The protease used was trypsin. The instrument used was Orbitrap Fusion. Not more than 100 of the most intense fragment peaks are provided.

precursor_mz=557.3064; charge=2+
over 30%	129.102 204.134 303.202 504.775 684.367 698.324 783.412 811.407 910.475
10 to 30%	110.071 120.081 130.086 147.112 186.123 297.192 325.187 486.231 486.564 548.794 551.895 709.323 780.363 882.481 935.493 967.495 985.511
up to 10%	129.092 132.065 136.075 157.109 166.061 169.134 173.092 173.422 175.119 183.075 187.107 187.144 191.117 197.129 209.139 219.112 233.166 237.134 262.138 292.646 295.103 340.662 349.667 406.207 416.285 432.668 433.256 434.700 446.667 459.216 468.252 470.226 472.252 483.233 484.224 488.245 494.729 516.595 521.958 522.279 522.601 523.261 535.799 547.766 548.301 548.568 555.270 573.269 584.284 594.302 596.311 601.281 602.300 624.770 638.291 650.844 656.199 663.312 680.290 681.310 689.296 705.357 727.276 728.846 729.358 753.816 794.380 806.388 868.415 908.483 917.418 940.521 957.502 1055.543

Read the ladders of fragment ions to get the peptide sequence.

With a charge of 2+, the precursor at m/z 557.3064 amounts to 1112.598 Da as a neutral molecule.

Stepping through the y ions from the C-terminus, beginning from water plus a proton (19.018):
y1 147.112: +128.094 = K
y2 204.134: +57.022 = G
y3 303.202: +99.068 = V
y4 416.285: +113.083 = L/I
y(n) 957.502: +541.217 = an unresolved gap
Mass difference, last y ion to MH+: 156.10 = R

b fragments, read from the N-terminus, starting with one proton (1.007):
b(n) 483.233: +482.226 = an unresolved gap
b(n) 584.284: +101.051 = T
b(n) 698.324: +114.040 = N
b(n) 811.407: +113.083 = L/I
b(n) 910.475: +99.068 = V
b(n) 967.495: +57.020 = G
From the last b ion to the whole peptide (MH+, less water): 128.10 = K

Across the two ladders, b 483.233 to the complement of y 957.502: 326.12 = a mass that would fit Y + Y

So far the sequence reads R[gap 326.12]TNLVGK, with masses in place of the unread parts. L stands for leucine or isoleucine, which have the same mass.

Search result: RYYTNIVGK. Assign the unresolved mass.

The gap of 326.12 is YY, calculated 326.127.
Its calculated mass is 1112.598 Da, and the precursor gives 1112.598.

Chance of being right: 0.99
Marked peaks:
  204.134 y2+
  811.407 b6+
  698.324 b5+
  910.475 b7+
  129.102 y1-H2O+
  303.202 y3+
  783.412 a6+
  882.481 a7+
  147.112 y1+
  186.123 y2-H2O+
  967.495 b8+
  548.794 precursor-NH3++
  130.086 y1-NH3+
  136.075 imm Y
  340.662 b5-H2O++
  584.284 b4+
  406.207 b6++
  483.233 b3+
  187.107 y2-NH3+
  794.380 b6-NH3+
  349.667 b5++
  548.301 precursor-H2O++
  957.502 y8+
  292.646 b4++
  416.285 y4+